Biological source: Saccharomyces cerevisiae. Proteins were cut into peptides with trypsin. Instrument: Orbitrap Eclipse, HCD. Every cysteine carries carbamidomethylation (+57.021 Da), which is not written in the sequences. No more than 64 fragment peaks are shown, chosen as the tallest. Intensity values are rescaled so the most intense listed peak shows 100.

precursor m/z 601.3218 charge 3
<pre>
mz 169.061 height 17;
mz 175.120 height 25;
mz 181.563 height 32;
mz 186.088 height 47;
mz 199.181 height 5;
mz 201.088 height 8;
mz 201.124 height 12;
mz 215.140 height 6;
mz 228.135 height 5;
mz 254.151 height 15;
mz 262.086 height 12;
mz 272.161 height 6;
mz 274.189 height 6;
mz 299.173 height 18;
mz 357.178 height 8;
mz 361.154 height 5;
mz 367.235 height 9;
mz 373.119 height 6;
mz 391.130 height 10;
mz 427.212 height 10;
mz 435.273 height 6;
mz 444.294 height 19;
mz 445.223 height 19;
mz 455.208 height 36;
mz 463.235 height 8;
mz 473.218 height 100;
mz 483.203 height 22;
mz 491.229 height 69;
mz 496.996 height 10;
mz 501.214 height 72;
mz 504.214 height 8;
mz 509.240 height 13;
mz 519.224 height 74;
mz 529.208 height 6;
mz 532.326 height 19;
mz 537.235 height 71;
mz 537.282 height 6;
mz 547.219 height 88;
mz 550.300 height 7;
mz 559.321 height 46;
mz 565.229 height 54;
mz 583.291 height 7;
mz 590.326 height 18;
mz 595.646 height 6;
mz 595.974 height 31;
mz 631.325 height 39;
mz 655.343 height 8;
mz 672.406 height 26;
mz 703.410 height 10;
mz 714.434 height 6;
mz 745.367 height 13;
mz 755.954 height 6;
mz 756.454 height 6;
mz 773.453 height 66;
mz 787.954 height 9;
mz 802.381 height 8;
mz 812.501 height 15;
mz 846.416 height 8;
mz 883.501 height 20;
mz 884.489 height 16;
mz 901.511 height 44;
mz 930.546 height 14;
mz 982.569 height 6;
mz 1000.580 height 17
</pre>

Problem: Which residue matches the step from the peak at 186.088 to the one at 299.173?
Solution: A difference of 113.085 is observed; it matches leucine or isoleucine (L/I), residue mass 113.084.

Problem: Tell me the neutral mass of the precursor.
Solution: The m/z less the proton mass (1.00728), all multiplied by 3, is 1800.944 Da.

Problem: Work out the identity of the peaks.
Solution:
b2-NH3 169.061
y1 175.120
b2 186.088
y2 274.189
b3 299.173
int(LEN) 357.178
int(NM[Oxidation]V) 361.154
int(ENM[Oxidation]-H2O) 373.119
int(ENM[Oxidation]) 391.130
y3 444.294
int(LENM[Oxidation]) 504.214
y4 559.321
p-NH3^3 595.646
b6 655.343
y5 672.406
y6 773.453
b7 802.381
y7-H2O 883.501
y7-NH3 884.489
y7 901.511
y8-H2O 982.569
y8 1000.580

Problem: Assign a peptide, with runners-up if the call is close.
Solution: ANILENM[Oxidation]VQTLDK[Acetyl]VR
Reliability: near certain, 99%
Other contenders: none found

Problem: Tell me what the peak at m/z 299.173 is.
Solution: Ion: b3. m/z: 299.173. Corresponds to the first 3 residues (ANI), charge 1+.

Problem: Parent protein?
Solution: Coatomer subunit beta (SEC26, P41810), residues 437 to 451.